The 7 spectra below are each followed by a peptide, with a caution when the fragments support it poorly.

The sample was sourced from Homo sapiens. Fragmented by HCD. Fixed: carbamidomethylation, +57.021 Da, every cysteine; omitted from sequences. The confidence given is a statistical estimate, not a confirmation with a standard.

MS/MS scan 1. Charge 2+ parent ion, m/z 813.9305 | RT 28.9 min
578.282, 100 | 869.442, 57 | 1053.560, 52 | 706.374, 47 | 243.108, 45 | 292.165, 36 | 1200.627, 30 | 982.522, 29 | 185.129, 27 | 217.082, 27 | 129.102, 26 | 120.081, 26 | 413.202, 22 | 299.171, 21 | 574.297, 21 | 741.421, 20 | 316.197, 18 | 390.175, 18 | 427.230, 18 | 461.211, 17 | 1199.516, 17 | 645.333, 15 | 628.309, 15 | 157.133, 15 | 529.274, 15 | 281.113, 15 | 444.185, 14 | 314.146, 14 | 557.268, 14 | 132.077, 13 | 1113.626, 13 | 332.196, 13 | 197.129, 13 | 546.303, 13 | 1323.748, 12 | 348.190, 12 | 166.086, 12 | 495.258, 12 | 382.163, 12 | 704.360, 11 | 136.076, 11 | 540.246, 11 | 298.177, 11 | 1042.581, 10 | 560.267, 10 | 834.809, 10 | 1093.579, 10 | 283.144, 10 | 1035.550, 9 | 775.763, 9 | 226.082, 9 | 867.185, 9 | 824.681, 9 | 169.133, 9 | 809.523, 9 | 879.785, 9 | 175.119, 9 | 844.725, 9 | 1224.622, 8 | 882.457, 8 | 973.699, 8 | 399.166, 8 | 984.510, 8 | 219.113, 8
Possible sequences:
* LANQFAIYKPVTDF | near certain, 99%
Order not shown by the fragments: L1-A2, P10-V11
Ion assignments:
578.282, 100 [y5] | 869.442, 57 [y7] | 1053.560, 52 [y9] | 706.374, 47 [y6] | 243.108, 45 [internal NQ] | 292.165, 36 [internal YK] | 1200.627, 30 [y10] | 982.522, 29 [y8] | 185.129, 27 [b2] | 217.082, 27 [internal TD] | 129.102, 26 [unknown] | 120.081, 26 [imm(F)] | 413.202, 22 [internal PVTD] | 299.171, 21 [b3] | 574.297, 21 [b5] | 741.421, 20 [unknown] | 316.197, 18 [unknown] | 390.175, 18 [internal NQF] | 427.230, 18 [b4] | 461.211, 17 [internal ANQF] | 1199.516, 17 [unknown] | 645.333, 15 [b6] | 628.309, 15 [b6-17] | 157.133, 15 [a2] | 529.274, 15 [unknown] | 281.113, 15 [y2] | 444.185, 14 [unknown] | 314.146, 14 [internal ANQ] | 557.268, 14 [b5-17] | 132.077, 13 [unknown] | 1113.626, 13 [unknown] | 332.196, 13 [internal FAI] | 197.129, 13 [internal PV] | 546.303, 13 [a5] | 1323.748, 12 [unknown] | 348.190, 12 [internal AIY] | 166.086, 12 [y1] | 495.258, 12 [internal FAIY] | 382.163, 12 [y3] | 704.360, 11 [unknown] | 136.076, 11 [imm(Y)] | 540.246, 11 [unknown] | 298.177, 11 [internal PVT] | 1042.581, 10 [unknown] | 560.267, 10 [y5-18] | 834.809, 10 [unknown] | 1093.579, 10 [unknown] | 283.144, 10 [unknown] | 1035.550, 9 [y9-18] | 775.763, 9 [unknown] | 226.082, 9 [unknown] | 867.185, 9 [unknown] | 824.681, 9 [unknown] | 169.133, 9 [internal PV-28] | 809.523, 9 [unknown] | 879.785, 9 [unknown] | 175.119, 9 [unknown] | 844.725, 9 [unknown] | 1224.622, 8 [unknown] | 882.457, 8 [unknown] | 973.699, 8 [unknown] | 399.166, 8 [unknown] | 984.510, 8 [unknown] | 219.113, 8 [internal FA]

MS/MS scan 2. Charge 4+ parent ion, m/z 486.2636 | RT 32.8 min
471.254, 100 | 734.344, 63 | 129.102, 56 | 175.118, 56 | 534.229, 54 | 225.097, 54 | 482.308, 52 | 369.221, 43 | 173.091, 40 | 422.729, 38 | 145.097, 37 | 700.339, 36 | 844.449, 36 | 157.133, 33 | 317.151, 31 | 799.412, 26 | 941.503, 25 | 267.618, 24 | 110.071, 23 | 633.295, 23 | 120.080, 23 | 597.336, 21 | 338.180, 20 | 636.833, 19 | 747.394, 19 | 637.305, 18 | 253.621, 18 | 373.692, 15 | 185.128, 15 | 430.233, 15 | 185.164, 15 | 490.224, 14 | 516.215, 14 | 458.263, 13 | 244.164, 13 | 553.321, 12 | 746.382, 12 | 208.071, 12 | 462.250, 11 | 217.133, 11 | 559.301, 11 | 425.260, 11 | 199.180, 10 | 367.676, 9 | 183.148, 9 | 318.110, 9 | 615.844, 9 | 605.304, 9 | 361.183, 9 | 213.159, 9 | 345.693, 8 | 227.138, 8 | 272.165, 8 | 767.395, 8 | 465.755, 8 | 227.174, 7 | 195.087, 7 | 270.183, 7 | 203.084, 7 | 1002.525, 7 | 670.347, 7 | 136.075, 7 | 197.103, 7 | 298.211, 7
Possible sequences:
* PPDSHVLLAAPPGHQLHR | near certain, 99%
Order not shown by the fragments: P1-H5, L16-H17
Ion assignments:
471.254, 100 [y8^2] | 734.344, 63 [unknown] | 129.102, 56 [unknown] | 175.118, 56 [y1] | 534.229, 54 [b5] | 225.097, 54 [internal SH] | 482.308, 52 [unknown] | 369.221, 43 [unknown] | 173.091, 40 [unknown] | 422.729, 38 [y7^2] | 145.097, 37 [unknown] | 700.339, 36 [unknown] | 844.449, 36 [y7] | 157.133, 33 [internal LA-28] | 317.151, 31 [b6^2] | 799.412, 26 [unknown] | 941.503, 25 [y8] | 267.618, 24 [b5^2] | 110.071, 23 [imm(H)] | 633.295, 23 [b6] | 120.080, 23 [unknown] | 597.336, 21 [unknown] | 338.180, 20 [y9^3] | 636.833, 19 [unknown] | 747.394, 19 [y6] | 637.305, 18 [unknown] | 253.621, 18 [unknown] | 373.692, 15 [b7^2] | 185.128, 15 [internal LA] | 430.233, 15 [b8^2] | 185.164, 15 [internal VL-28] | 490.224, 14 [unknown] | 516.215, 14 [b5-18] | 458.263, 13 [unknown] | 244.164, 13 [unknown] | 553.321, 12 [y4] | 746.382, 12 [b7] | 208.071, 12 [unknown] | 462.250, 11 [unknown] | 217.133, 11 [unknown] | 559.301, 11 [unknown] | 425.260, 11 [y3] | 199.180, 10 [internal LL-28] | 367.676, 9 [unknown] | 183.148, 9 [unknown] | 318.110, 9 [unknown] | 615.844, 9 [unknown] | 605.304, 9 [a6] | 361.183, 9 [unknown] | 213.159, 9 [internal VL] | 345.693, 8 [y5^2] | 227.138, 8 [unknown] | 272.165, 8 [unknown] | 767.395, 8 [unknown] | 465.755, 8 [b9^2] | 227.174, 7 [internal LL] | 195.087, 7 [internal GH] | 270.183, 7 [unknown] | 203.084, 7 [unknown] | 1002.525, 7 [unknown] | 670.347, 7 [unknown] | 136.075, 7 [unknown] | 197.103, 7 [internal SH-28] | 298.211, 7 [internal LLA]

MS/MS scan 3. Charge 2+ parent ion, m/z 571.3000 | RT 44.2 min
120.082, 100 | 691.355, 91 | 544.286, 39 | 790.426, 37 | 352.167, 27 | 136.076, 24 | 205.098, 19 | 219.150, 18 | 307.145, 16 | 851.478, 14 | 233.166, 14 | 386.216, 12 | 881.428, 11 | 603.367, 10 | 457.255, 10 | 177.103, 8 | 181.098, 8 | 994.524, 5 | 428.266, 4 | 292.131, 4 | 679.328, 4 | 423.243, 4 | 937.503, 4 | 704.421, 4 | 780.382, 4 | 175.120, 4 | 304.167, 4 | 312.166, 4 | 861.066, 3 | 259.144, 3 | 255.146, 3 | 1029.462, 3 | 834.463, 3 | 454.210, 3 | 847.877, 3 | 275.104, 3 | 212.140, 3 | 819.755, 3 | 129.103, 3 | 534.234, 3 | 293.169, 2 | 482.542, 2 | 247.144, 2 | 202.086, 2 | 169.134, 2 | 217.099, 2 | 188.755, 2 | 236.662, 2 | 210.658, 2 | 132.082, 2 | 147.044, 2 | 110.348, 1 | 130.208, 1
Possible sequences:
* FGFVFIVDPT | likely, 65%
Ion assignments:
120.082, 100 [imm(F)] | 691.355, 91 [y6] | 544.286, 39 [unknown] | 790.426, 37 [y7] | 352.167, 27 [b3] | 136.076, 24 [unknown] | 205.098, 19 [b2] | 219.150, 18 [internal FV-28] | 307.145, 16 [unknown] | 851.478, 14 [unknown] | 233.166, 14 [unknown] | 386.216, 12 [unknown] | 881.428, 11 [unknown] | 603.367, 10 [unknown] | 457.255, 10 [unknown] | 177.103, 8 [a2] | 181.098, 8 [unknown] | 994.524, 5 [y9] | 428.266, 4 [unknown] | 292.131, 4 [unknown] | 679.328, 4 [unknown] | 423.243, 4 [unknown] | 937.503, 4 [y8] | 704.421, 4 [unknown] | 780.382, 4 [unknown] | 175.120, 4 [unknown] | 304.167, 4 [internal GFV] | 312.166, 4 [unknown] | 861.066, 3 [unknown] | 259.144, 3 [unknown] | 255.146, 3 [unknown] | 1029.462, 3 [unknown] | 834.463, 3 [unknown] | 454.210, 3 [unknown] | 847.877, 3 [unknown] | 275.104, 3 [unknown] | 212.140, 3 [unknown] | 819.755, 3 [unknown] | 129.103, 3 [unknown] | 534.234, 3 [unknown] | 293.169, 2 [unknown] | 482.542, 2 [unknown] | 247.144, 2 [internal FV] | 202.086, 2 [unknown] | 169.134, 2 [unknown] | 217.099, 2 [unknown] | 188.755, 2 [unknown] | 236.662, 2 [unknown] | 210.658, 2 [unknown] | 132.082, 2 [unknown] | 147.044, 2 [unknown] | 110.348, 1 [unknown] | 130.208, 1 [unknown]

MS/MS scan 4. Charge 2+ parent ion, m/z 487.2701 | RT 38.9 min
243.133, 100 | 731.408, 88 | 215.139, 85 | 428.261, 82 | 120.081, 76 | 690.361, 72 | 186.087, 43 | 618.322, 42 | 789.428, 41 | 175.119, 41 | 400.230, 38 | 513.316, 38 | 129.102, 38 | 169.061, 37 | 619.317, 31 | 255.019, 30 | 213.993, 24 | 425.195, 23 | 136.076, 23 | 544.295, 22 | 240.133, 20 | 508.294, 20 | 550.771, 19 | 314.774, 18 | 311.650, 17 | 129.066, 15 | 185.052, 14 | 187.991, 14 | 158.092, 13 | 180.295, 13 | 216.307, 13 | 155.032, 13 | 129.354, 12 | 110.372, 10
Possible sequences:
* IEISELNR | toss-up, 55%
Ion assignments:
243.133, 100 [b2] | 731.408, 88 [y6] | 215.139, 85 [a2] | 428.261, 82 [unknown] | 120.081, 76 [unknown] | 690.361, 72 [unknown] | 186.087, 43 [unknown] | 618.322, 42 [y5] | 789.428, 41 [unknown] | 175.119, 41 [y1] | 400.230, 38 [unknown] | 513.316, 38 [unknown] | 129.102, 38 [unknown] | 169.061, 37 [unknown] | 619.317, 31 [unknown] | 255.019, 30 [unknown] | 213.993, 24 [unknown] | 425.195, 23 [unknown] | 136.076, 23 [unknown] | 544.295, 22 [unknown] | 240.133, 20 [unknown] | 508.294, 20 [unknown] | 550.771, 19 [unknown] | 314.774, 18 [unknown] | 311.650, 17 [unknown] | 129.066, 15 [unknown] | 185.052, 14 [unknown] | 187.991, 14 [unknown] | 158.092, 13 [y1-17] | 180.295, 13 [unknown] | 216.307, 13 [unknown] | 155.032, 13 [unknown] | 129.354, 12 [unknown] | 110.372, 10 [unknown]

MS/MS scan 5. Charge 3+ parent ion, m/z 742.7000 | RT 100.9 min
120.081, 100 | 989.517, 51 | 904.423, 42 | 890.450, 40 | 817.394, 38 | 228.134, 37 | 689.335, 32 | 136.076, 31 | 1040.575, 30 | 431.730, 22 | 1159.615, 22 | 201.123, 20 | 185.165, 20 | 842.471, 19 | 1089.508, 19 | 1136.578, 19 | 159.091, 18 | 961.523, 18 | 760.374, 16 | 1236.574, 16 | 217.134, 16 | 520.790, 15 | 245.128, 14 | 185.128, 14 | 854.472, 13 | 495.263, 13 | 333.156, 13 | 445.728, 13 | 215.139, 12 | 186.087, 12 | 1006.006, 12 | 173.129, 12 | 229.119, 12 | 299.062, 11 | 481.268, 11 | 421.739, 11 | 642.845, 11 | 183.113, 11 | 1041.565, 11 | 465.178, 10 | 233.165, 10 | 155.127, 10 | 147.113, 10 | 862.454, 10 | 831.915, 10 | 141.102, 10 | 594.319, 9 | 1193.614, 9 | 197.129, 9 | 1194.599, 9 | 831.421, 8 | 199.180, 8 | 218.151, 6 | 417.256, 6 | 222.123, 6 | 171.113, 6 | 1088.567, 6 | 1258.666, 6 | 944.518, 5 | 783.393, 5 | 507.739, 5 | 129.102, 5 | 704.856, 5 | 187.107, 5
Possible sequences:
* IFRPDNFVFGQSGAGNNWAK selected as M+1 | very likely, 90%
Order not shown by the fragments: I1-R3, P4-F7, G15-W18
Ion assignments:
120.081, 100 [imm(F)] | 989.517, 51 [b8] | 904.423, 42 [y9] | 890.450, 40 [b7] | 817.394, 38 [y8] | 228.134, 37 [unknown] | 689.335, 32 [y6] | 136.076, 31 [unknown] | 1040.575, 30 [unknown] | 431.730, 22 [unknown] | 1159.615, 22 [unknown] | 201.123, 20 [y2-17] | 185.165, 20 [unknown] | 842.471, 19 [unknown] | 1089.508, 19 [y11] | 1136.578, 19 [b9] | 159.091, 18 [imm(W)] | 961.523, 18 [a8] | 760.374, 16 [y7] | 1236.574, 16 [y12] | 217.134, 16 [unknown] | 520.790, 15 [unknown] | 245.128, 14 [unknown] | 185.128, 14 [unknown] | 854.472, 13 [unknown] | 495.263, 13 [b8^2] | 333.156, 13 [internal FGQ] | 445.728, 13 [b7^2] | 215.139, 12 [unknown] | 186.087, 12 [internal GQ] | 1006.006, 12 [unknown] | 173.129, 12 [unknown] | 229.119, 12 [unknown] | 299.062, 11 [unknown] | 481.268, 11 [unknown] | 421.739, 11 [unknown] | 642.845, 11 [unknown] | 183.113, 11 [unknown] | 1041.565, 11 [unknown] | 465.178, 10 [unknown] | 233.165, 10 [a2] | 155.127, 10 [unknown] | 147.113, 10 [y1] | 862.454, 10 [a7] | 831.915, 10 [unknown] | 141.102, 10 [unknown] | 594.319, 9 [unknown] | 1193.614, 9 [b10] | 197.129, 9 [unknown] | 1194.599, 9 [unknown] | 831.421, 8 [unknown] | 199.180, 8 [unknown] | 218.151, 6 [y2] | 417.256, 6 [b3] | 222.123, 6 [unknown] | 171.113, 6 [unknown] | 1088.567, 6 [unknown] | 1258.666, 6 [unknown] | 944.518, 5 [unknown] | 783.393, 5 [unknown] | 507.739, 5 [y10-18^2] | 129.102, 5 [y1-18] | 704.856, 5 [b12^2] | 187.107, 5 [unknown]

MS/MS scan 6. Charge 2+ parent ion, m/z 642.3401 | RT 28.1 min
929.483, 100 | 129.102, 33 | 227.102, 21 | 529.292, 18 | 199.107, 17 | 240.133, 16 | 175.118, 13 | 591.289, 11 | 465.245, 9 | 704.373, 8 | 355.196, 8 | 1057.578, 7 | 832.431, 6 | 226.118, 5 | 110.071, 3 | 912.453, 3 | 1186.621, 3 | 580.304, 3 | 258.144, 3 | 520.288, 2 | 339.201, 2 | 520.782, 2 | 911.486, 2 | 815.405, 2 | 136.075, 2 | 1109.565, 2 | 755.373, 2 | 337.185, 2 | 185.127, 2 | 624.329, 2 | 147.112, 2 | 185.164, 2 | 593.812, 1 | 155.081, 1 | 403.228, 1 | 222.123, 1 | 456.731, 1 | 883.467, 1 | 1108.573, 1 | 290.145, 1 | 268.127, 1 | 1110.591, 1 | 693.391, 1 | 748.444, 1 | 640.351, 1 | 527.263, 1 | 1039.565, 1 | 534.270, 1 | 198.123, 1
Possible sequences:
* PEKPQLGMIDR | near certain, 99%
Order not shown by the fragments: none
Ion assignments:
929.483, 100 [y8] | 129.102, 33 [unknown] | 227.102, 21 [b2] | 529.292, 18 [y9^2] | 199.107, 17 [a2] | 240.133, 16 [internal EK-18] | 175.118, 13 [y1] | 591.289, 11 [y5] | 465.245, 9 [y8^2] | 704.373, 8 [y6] | 355.196, 8 [b3] | 1057.578, 7 [y9] | 832.431, 6 [y7] | 226.118, 5 [internal PQ] | 110.071, 3 [unknown] | 912.453, 3 [y8-17] | 1186.621, 3 [y10] | 580.304, 3 [b5] | 258.144, 3 [internal EK] | 520.288, 2 [y9-18^2] | 339.201, 2 [internal PQL] | 520.782, 2 [y9-17^2] | 911.486, 2 [unknown] | 815.405, 2 [y7-17] | 136.075, 2 [unknown] | 1109.565, 2 [b10] | 755.373, 2 [unknown] | 337.185, 2 [b3-18] | 185.127, 2 [unknown] | 624.329, 2 [unknown] | 147.112, 2 [unknown] | 185.164, 2 [unknown] | 593.812, 1 [y10^2] | 155.081, 1 [unknown] | 403.228, 1 [y3] | 222.123, 1 [unknown] | 456.731, 1 [y8-17^2] | 883.467, 1 [unknown] | 1108.573, 1 [unknown] | 290.145, 1 [y2] | 268.127, 1 [unknown] | 1110.591, 1 [unknown] | 693.391, 1 [b6] | 748.444, 1 [unknown] | 640.351, 1 [unknown] | 527.263, 1 [internal PQLGM] | 1039.565, 1 [y9-18] | 534.270, 1 [y4] | 198.123, 1 [internal PQ-28]

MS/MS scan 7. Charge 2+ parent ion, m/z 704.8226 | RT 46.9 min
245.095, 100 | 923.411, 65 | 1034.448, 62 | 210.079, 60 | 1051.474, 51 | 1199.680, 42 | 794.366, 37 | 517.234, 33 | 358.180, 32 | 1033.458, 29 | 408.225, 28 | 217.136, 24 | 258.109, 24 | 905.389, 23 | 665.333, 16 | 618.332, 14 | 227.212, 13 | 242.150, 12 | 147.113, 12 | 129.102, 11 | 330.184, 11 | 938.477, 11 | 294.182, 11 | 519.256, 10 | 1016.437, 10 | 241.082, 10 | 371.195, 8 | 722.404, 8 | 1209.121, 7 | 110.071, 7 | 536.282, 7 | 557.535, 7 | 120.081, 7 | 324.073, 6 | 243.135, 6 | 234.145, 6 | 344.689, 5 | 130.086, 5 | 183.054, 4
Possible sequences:
* (+42.01)-AMIQEEEQNFK | near certain, 99%
Order not shown by the fragments: A1-M2
Ion assignments:
245.095, 100 [b2] | 923.411, 65 [y7] | 1034.448, 62 [y8-17] | 210.079, 60 [unknown] | 1051.474, 51 [y8] | 1199.680, 42 [unknown] | 794.366, 37 [y6] | 517.234, 33 [y8-18^2] | 358.180, 32 [b3] | 1033.458, 29 [y8-18] | 408.225, 28 [y3] | 217.136, 24 [unknown] | 258.109, 24 [internal QE] | 905.389, 23 [unknown] | 665.333, 16 [y5] | 618.332, 14 [unknown] | 227.212, 13 [unknown] | 242.150, 12 [internal IQ] | 147.113, 12 [y1] | 129.102, 11 [y1-18] | 330.184, 11 [a3] | 938.477, 11 [unknown] | 294.182, 11 [y2] | 519.256, 10 [y4-17] | 1016.437, 10 [unknown] | 241.082, 10 [unknown] | 371.195, 8 [internal IQE] | 722.404, 8 [unknown] | 1209.121, 7 [unknown] | 110.071, 7 [unknown] | 536.282, 7 [y4] | 557.535, 7 [unknown] | 120.081, 7 [imm(F)] | 324.073, 6 [unknown] | 243.135, 6 [unknown] | 234.145, 6 [unknown] | 344.689, 5 [unknown] | 130.086, 5 [y1-17] | 183.054, 4 [unknown]